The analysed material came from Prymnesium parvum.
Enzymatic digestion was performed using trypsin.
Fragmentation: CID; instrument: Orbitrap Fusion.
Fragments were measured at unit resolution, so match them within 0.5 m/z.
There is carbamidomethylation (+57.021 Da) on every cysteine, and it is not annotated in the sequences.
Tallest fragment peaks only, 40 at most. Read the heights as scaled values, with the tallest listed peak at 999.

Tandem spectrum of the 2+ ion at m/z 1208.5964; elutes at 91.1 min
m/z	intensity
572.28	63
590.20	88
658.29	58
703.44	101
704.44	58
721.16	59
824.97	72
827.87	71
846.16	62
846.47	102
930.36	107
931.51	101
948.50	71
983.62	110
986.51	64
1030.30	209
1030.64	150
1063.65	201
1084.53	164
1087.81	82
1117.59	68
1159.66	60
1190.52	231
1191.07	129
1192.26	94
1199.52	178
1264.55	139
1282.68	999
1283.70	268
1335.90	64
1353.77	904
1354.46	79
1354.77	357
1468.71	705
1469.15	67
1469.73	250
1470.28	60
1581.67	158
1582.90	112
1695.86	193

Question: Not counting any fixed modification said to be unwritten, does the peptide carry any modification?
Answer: None to report.

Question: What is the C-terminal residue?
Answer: R, that is, arginine.

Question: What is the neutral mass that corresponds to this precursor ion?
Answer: First m/z − 1.00728, then × 2: 2415.178 Da.

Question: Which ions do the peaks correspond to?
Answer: 846.47 y7 | 983.62 y8 | 1084.53 y9 | 1282.68 y11 | 1353.77 y12 | 1468.71 y13 | 1581.67 y14 | 1695.86 y15 | 986.51 y17^2 | 1030.30 y18^2 | 1087.81 y19^2 | 948.50 b8 | 1063.65 b9 | 590.20 b5-H2O | 703.44 b6-H2O | 930.36 b8-H2O | 1117.59 b10-NH3 | 1199.52 parent-H2O^2 | 704.44 b6-H2O 13C | 1283.70 y11 13C

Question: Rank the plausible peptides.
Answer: ELDSYLNIDAPTTHTTQLIDR [0.99]

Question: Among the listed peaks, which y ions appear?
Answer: y7, y8, y9, y11, y12, y13, y14, y15, y17, y18 and y19.

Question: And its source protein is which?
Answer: EF-hand domain-containing protein 1 (AB1Y20_007669, A0AB34IVV9), residues 339 to 359.

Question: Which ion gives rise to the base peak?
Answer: The ion y11 accounts for m/z 1282.68: the last 11 residues (PTTHTTQLIDR), charge 1+.